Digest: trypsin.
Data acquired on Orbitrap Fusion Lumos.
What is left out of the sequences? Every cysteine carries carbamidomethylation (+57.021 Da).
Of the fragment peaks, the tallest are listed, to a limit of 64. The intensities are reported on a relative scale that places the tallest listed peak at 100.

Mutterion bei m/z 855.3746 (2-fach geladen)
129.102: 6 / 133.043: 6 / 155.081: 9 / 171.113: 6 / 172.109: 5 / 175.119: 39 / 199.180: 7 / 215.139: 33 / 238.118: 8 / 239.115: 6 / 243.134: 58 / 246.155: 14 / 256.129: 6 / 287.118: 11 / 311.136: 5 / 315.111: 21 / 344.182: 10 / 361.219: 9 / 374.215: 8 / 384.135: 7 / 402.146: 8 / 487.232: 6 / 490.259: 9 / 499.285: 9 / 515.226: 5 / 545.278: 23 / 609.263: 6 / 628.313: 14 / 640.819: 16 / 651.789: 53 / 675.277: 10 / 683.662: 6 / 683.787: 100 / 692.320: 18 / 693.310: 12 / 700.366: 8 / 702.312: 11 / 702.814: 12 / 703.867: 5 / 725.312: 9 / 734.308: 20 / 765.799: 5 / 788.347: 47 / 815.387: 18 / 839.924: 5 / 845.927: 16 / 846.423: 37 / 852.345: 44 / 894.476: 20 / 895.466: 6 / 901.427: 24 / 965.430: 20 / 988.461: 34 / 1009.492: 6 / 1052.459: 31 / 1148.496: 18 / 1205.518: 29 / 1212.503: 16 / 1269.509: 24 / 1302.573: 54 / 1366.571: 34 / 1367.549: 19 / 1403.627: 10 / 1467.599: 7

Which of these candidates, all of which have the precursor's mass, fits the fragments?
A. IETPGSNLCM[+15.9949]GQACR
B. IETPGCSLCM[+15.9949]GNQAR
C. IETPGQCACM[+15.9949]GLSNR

B, IETPGCSLCM[+15.9949]GNQAR. Tally of matched b and y ions: 9 for A, 16 for B and 9 for C.

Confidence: 0.99
Marked peaks: {"133.043": "imm. C(cam)", "155.081": "internal-PG", "175.119": "y1+", "215.139": "a2+", "238.118": "internal-TPG-H2O", "243.134": "b2+", "246.155": "y2+", "256.129": "internal-TPG", "315.111": "internal-PGC", "344.182": "b3+", "374.215": "y3+", "402.146": "internal-PGCS", "515.226": "internal-PGCSL", "545.278": "y5+", "628.313": "y6-CH4SO+", "651.789": "y12-CH4SO++", "675.277": "y6-NH3+", "683.787": "y12++", "692.320": "y6+", "702.312": "y13-CH4SO++", "702.814": "y13-CH4SO++ iso1", "725.312": "y13-H2O++", "734.308": "y13++", "788.347": "y7-CH4SO+", "852.345": "y7+", "901.427": "y8-CH4SO+", "965.430": "y8+", "988.461": "y9-CH4SO+", "1052.459": "y9+", "1148.496": "y10-CH4SO+", "1205.518": "y11-CH4SO+", "1212.503": "y10+", "1269.509": "y11+", "1302.573": "y12-CH4SO+", "1366.571": "y12+", "1467.599": "y13+"}